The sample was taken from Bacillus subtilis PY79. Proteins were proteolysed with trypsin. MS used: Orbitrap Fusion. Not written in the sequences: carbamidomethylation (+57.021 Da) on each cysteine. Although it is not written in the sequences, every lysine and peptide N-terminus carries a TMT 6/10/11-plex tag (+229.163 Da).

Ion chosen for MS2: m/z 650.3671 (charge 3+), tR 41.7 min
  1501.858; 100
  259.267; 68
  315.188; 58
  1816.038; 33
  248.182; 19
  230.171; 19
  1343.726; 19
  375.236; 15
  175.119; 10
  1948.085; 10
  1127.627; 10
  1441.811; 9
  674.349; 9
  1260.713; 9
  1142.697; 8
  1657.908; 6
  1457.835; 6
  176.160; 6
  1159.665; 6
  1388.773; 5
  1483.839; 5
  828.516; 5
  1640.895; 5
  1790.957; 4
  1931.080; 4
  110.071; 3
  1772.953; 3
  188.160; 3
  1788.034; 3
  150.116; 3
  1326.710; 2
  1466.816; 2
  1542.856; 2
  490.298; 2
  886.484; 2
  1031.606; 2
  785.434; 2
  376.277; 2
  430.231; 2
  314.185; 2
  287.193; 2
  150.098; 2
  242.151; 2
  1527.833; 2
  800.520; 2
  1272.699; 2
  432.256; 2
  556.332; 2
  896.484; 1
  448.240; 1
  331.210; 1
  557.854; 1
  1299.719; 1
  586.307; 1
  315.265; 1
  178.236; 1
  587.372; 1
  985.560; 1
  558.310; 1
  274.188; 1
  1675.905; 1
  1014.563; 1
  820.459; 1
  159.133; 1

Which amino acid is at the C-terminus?
Arginine [R].

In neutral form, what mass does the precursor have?
1948.079 Da, i.e. (m/z − 1.00728) × 3.

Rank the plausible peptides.
- W(diox)LQTGAKPSDTVR - 90%

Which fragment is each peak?
y_12 = 1501.858, tag ion = 230.171, y_3 = 375.236, y_1 = 175.119, y_6 = 674.349, y_10 = 1260.713, b_11-18 = 1657.908, y_9 = 1159.665, y_11 = 1388.773, y_12-18 = 1483.839, y_7 = 1031.606, b_1 = 448.240, internal TGAK = 587.372, y_2 = 274.188, b_11 = 1675.905

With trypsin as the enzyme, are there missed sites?
There are none.

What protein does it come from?
Small ribosomal subunit protein bS16 (rpsP, P21474), residues 59 to 71.

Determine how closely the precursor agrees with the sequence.
m/z (calc) = 650.3667; error = +0.6 ppm.

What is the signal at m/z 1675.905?
m/z 1675.905 is assigned as b_11, that is, the first 11 residues (WLQTGAKPSDT), charge 1+.